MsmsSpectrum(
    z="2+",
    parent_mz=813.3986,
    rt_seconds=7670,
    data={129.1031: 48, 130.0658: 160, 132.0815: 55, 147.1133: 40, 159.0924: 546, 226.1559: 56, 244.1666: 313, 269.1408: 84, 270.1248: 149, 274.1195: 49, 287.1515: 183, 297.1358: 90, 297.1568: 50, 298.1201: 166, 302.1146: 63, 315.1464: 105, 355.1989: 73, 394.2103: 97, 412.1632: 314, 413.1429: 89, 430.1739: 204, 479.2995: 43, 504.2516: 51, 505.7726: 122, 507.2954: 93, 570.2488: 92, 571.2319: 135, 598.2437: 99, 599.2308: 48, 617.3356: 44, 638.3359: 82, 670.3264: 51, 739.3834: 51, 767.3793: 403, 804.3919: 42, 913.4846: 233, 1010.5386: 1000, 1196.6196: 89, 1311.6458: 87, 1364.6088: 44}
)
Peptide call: QWDWPPAQIMEPK
Estimated confidence: firm
Other contenders: none close
Precursor error: +7.3 ppm
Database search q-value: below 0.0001
Source protein: NADH dehydrogenase (Ubiquinone) 13 kDa B subunit (ND-13B, Q9VTB4)
Observed mass: 1624.783 Da
Stretches of unproven order: Q1-W2, P6-Q8, M10-E11
Peak identities: 147.1133 = y1+ +K, 244.1666 = y2+ +P, 504.2516 = y4+ +ME, 617.3356 = y5+ +I, 913.4846 = y8+ +PAQ, 1010.5386 = y9+ +P, 505.7726 = y9++, 1196.6196 = y10+ +W, 1311.6458 = y11+ +D, 315.1464 = b2+ +QW, 430.1739 = b3+ +D, 129.1031 = y1-H2O+, 226.1559 = y2-H2O+, 355.1989 = y3-H2O+, 297.1358 = b2-H2O+, 298.1201 = b2-NH3+, 412.1632 = b3-H2O+, 413.1429 = b3-NH3+, 598.2437 = b4-H2O+, 599.2308 = b4-NH3+, 1364.6088 = b11-H2O+, 287.1515 = a2+, 804.3919 = precursor-H2O++, 274.1195 = internal-WD-CO, 297.1568 = internal-PAQ, 302.1146 = internal-WD, 394.2103 = internal-PPAQ, 507.2954 = internal-PPAQI, 638.3359 = internal-PPAQIM, 670.3264 = internal-PAQIME, 159.0924 = imm W

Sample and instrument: organism=Drosophila melanogaster. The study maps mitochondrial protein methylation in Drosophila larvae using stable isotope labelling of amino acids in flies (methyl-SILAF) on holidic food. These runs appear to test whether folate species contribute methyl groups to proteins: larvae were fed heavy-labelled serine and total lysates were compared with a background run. Cleaved with trypsin. Fragmentation was carried out by HCD.